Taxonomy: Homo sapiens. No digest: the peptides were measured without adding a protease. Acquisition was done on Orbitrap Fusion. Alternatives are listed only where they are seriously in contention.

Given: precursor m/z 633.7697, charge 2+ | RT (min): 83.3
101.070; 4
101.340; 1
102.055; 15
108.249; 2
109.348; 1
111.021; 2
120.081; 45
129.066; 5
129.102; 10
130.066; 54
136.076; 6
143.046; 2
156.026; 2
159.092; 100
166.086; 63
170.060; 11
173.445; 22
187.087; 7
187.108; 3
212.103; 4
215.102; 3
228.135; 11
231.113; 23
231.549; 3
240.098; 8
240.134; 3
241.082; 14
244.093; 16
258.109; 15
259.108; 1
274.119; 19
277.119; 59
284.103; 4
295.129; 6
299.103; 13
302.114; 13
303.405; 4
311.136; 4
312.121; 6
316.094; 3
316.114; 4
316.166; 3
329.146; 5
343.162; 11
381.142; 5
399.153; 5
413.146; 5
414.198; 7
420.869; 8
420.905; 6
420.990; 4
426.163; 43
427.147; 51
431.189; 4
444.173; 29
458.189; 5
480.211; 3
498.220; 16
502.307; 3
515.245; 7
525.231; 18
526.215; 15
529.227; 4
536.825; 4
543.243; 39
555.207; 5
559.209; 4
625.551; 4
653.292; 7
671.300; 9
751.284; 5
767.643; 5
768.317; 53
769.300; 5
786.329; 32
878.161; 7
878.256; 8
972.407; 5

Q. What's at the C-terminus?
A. F, that is, phenylalanine.

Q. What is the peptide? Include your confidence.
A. {"QEADVQDWEF": "99%"}

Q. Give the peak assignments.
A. {"166.09": "y1+", "295.13": "y2+", "258.11": "b2+", "329.15": "b3+", "444.17": "b4+", "543.24": "b5+", "671.30": "b6+", "786.33": "b7+", "972.41": "b8+", "277.12": "y2-H2O+", "240.10": "b2-H2O+", "241.08": "b2-NH3+", "311.14": "b3-H2O+", "312.12": "b3-NH3+", "426.16": "b4-H2O+", "427.15": "b4-NH3+", "525.23": "b5-H2O+", "526.22": "b5-NH3+", "653.29": "b6-H2O+", "768.32": "b7-H2O+", "769.30": "b7-NH3+", "101.07": "a1+", "515.25": "a5+", "187.11": "int DV-CO", "215.10": "int DV", "228.14": "int VQ", "244.09": "int QD", "274.12": "int DW-CO", "302.11": "int DW", "316.11": "int EAD", "343.16": "int DVQ", "414.20": "int ADVQ", "458.19": "int DVQD", "102.06": "immonium E", "120.08": "immonium F", "159.09": "immonium W"}